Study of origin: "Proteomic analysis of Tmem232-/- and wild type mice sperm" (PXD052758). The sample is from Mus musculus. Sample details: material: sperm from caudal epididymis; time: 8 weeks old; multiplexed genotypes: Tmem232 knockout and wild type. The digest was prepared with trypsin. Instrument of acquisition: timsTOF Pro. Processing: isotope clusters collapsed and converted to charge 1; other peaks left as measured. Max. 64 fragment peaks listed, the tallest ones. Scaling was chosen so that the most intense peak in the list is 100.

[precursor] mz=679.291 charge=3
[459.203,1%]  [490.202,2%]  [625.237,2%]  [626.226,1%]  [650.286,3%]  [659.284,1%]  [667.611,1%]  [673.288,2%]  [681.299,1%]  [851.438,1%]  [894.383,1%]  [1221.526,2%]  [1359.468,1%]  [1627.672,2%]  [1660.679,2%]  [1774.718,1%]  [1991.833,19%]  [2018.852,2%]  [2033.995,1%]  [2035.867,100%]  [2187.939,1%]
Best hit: GFGFITFTNPEHASDAMR plus a calcium ion in place of two protons (+37.947 Da), site not determined
Est. probability: 40%
Precursor neutral mass: 2034.851 Da
Annotated peaks: 650.286 -> y6, 1627.672 -> y14, 1774.718 -> y15, 625.237 -> y11-NH3^2, 673.288 -> parent-H2O^3, 2035.867 -> parent